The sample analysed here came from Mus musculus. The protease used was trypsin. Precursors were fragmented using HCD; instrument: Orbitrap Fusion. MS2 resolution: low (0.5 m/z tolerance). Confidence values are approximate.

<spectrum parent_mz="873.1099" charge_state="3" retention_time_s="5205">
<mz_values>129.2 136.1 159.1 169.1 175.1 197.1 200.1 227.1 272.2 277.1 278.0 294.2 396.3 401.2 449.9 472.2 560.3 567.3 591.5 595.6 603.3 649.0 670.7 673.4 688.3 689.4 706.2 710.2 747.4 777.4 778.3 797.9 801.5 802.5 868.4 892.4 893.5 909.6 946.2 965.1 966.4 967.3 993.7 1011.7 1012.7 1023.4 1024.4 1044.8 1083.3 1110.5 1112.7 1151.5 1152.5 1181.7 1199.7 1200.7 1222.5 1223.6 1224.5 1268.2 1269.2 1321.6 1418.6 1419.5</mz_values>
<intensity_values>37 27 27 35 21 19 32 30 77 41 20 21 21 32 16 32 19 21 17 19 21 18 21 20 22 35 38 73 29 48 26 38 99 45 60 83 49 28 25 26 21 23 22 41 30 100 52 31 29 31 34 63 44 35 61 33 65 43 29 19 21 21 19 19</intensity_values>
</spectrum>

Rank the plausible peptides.
KPSVLYLPLTSPVAQMDACMAEPR (99%)

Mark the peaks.
Y immonium 136.1, y1 175.1, y2 272.2, y3 401.2, b8^2 449.9, y4 472.2, y5 603.3, b12^2 649.0, b6 or y6-H2O 688.3, y6 706.2, y13^2 710.2, y7 777.4, y7 isotope 778.3, b15^2 797.9, b7 801.5, b7 isotope 802.5, y8 892.4, y8 isotope 893.5, b9-H2O 993.7, b9 1011.7, b9 isotope 1012.7, y9 1023.4, y9 isotope 1024.4, b10 1112.7, y10 1151.5, y10 isotope 1152.5, b11-H2O 1181.7, b11 1199.7, b11 isotope 1200.7, y11 1222.5, y11 isotope 1223.6, y12 1321.6, y13 1418.6, y13 isotope 1419.5